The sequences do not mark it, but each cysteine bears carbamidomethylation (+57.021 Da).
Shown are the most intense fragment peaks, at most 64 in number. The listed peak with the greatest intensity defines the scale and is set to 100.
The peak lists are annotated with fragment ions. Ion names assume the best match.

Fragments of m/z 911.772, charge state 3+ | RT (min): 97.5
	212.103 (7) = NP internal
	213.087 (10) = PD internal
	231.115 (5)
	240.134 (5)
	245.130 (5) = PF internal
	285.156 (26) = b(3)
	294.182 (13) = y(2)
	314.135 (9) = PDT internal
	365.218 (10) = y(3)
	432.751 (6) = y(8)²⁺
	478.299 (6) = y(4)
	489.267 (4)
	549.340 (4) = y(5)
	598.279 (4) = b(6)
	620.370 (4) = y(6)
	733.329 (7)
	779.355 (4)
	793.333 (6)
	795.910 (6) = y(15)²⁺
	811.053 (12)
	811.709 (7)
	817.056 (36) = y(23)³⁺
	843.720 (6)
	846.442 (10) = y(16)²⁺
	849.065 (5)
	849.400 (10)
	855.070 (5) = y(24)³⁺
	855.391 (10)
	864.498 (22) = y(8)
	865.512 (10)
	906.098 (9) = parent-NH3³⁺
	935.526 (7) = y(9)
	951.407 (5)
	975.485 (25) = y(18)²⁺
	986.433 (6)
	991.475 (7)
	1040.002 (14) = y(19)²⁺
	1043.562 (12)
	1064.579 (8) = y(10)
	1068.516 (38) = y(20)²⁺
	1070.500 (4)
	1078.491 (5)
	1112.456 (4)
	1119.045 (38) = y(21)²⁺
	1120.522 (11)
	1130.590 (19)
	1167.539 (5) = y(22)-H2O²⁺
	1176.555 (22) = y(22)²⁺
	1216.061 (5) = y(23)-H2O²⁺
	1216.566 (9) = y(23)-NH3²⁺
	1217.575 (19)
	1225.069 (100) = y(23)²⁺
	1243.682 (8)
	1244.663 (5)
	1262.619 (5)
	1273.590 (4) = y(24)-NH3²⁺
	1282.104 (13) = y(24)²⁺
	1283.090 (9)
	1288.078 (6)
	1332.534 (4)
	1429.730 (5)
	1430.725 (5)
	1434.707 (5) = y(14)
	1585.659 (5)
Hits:
  GINPDTGEEETRPASDEAPFAALAFK 99%
Modifications: none
Share of listed intensity explained: 67%
Order not shown by the fragments: G1-I2, P13-D16, P19-F20, F25-K26

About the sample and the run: Protease used: trypsin.